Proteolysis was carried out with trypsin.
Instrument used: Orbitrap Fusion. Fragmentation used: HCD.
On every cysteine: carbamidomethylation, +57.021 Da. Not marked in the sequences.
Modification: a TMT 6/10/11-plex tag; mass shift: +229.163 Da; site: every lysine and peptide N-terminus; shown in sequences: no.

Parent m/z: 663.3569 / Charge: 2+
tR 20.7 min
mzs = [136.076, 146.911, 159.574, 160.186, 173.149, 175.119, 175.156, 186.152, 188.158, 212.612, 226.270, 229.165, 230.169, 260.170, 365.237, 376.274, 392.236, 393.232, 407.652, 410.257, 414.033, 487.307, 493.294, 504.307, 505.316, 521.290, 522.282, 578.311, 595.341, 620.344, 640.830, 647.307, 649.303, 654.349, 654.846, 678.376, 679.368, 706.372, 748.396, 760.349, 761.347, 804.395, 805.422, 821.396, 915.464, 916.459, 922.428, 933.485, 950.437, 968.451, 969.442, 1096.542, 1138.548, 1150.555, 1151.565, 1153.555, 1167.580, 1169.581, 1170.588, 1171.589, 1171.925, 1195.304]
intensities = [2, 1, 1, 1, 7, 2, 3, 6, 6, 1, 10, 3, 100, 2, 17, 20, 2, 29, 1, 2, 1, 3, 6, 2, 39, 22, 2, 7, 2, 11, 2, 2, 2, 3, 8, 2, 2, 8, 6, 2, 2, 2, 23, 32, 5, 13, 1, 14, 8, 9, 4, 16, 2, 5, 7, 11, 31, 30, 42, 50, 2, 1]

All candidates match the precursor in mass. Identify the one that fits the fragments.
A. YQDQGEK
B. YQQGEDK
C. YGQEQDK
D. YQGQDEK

D = YQGQDEK. b and y ions that find a matching peak: 8 for A, 8 for B, 6 for C and 12 for D.

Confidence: 99%
Ions assigned: 376.274 = y1 | 505.316 = y2 | 620.344 = y3 | 748.396 = y4 | 805.422 = y5 | 933.485 = y6 | 393.232 = b1 | 521.290 = b2 | 578.311 = b3 | 706.372 = b4 | 821.396 = b5 | 950.437 = b6 | 487.307 = y2-H2O | 915.464 = y6-H2O | 916.459 = y6-NH3 | 365.237 = a1 | 493.294 = a2 | 678.376 = a4 | 654.349 = p-H2O^2 | 654.846 = p-NH3^2 | 136.076 = immonium Y | 230.169 = cleaved tag